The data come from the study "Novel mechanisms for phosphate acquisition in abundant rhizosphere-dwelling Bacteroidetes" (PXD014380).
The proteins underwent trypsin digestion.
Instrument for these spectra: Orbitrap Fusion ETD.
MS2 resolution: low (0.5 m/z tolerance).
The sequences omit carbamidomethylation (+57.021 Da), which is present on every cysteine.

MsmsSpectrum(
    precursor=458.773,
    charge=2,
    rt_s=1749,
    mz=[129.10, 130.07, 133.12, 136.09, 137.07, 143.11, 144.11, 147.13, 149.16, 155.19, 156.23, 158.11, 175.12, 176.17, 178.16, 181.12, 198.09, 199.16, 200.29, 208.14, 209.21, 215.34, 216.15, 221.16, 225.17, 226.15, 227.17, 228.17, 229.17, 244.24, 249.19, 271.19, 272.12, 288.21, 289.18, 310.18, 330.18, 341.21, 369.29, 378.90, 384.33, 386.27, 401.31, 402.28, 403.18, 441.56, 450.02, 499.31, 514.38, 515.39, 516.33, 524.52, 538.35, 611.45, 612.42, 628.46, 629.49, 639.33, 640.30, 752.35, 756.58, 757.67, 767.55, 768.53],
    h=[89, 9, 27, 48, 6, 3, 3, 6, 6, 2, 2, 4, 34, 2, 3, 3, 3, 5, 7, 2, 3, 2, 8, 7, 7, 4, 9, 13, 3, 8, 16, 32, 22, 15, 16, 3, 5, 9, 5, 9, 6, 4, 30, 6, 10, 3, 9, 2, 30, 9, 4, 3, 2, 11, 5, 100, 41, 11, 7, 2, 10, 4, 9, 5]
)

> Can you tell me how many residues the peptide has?
Residues: 7.

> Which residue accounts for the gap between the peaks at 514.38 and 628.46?
A gap of 114.08 fits asparagine (N), residue mass 114.04.

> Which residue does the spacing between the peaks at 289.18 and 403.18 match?
With a residue mass of 114.04, asparagine (N) matches the gap of 114.00.

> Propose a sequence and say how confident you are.
CKNIIIR
ID confidence: very high

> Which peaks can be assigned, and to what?
* 628.46 = y5
* 629.49 = y5 isotope
* 175.12 = y1
* 271.19 = b2-H2O or y2-NH3
* 514.38 = y4
* 401.31 = y3
* 133.12 = a1
* 289.18 = b2
* 288.21 = y2
* 611.45 = y5-NH3 or b5-H2O
* 756.58 = y6
* 403.18 = b3
* 450.02 = parent-H2O^2+
* 515.39 = y4 isotope
* 378.90 = y6^2+
* 384.33 = y3-NH3
* 402.28 = y3 isotope
* 386.27 = b3-NH3
* 757.67 = y6 isotope
* 158.11 = y1-NH3
* 499.31 = b4-NH3

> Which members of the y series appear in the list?
y1, y2, y3, y4, y5 and y6.